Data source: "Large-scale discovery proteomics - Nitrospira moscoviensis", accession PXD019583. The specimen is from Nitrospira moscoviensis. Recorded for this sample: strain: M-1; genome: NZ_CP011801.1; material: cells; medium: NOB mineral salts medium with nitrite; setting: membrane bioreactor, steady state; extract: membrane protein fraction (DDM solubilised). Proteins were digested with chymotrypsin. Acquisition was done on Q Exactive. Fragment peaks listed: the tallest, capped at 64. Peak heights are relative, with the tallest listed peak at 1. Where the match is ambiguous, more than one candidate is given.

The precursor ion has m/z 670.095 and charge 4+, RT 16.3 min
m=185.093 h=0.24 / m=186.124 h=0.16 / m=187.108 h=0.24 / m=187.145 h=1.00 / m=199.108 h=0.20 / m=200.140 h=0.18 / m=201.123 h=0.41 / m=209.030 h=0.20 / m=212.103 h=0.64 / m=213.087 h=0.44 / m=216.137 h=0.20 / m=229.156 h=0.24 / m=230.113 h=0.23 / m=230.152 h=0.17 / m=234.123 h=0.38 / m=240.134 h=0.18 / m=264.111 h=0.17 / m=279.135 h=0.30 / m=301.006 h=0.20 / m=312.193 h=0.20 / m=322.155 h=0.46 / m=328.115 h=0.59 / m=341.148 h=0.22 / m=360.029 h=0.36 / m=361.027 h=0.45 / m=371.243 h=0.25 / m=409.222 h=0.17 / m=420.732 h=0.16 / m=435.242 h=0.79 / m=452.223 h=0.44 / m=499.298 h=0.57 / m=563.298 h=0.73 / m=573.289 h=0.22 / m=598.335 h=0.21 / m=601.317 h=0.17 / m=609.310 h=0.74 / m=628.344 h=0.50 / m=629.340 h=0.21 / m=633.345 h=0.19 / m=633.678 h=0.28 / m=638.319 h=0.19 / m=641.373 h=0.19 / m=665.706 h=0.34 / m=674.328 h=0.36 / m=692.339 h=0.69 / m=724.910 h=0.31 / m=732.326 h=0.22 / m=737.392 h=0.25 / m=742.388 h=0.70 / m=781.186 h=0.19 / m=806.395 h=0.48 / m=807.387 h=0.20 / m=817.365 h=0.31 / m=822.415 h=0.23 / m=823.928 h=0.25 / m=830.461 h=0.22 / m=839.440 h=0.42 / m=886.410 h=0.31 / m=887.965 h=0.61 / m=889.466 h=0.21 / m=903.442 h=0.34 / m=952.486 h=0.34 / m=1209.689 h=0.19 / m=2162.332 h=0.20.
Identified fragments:
* 199.108 = b2-NH3
* 216.137 = b2
* 312.193 = b3-NH3
* 322.155 = y2
* 328.115 = internal PDD
* 341.148 = internal PNE
* 371.243 = y3-CH4SO
* 435.242 = y3
* 452.223 = y7^2+
* 499.298 = y4-CH4SO
* 563.298 = y4
* 628.344 = y5-CH4SO
* 674.328 = y5-H2O
* 692.339 = y5
* 742.388 = y6-CH4SO
* 806.395 = y6
* 830.461 = b14^2+
* 839.440 = y7-CH4SO
* 886.410 = y7-NH3
* 887.965 = b15^2+
* 903.442 = y7
Proposed sequence: KSLVKEETKKEFPDDPNEQLRM[Oxidation] (confidence 90%)
PTMs: oxidation on M22 | Monoisotopic mass: 2676.3429 Da | Share of listed intensity explained: 43% | Backbone bonds with an ion: 8 of 21 | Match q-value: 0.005 | Taxon: Nitrospira moscoviensis | Observed mass: 2676.351 Da | Order taken from the database: K1-S2, L3-D14, R21-M22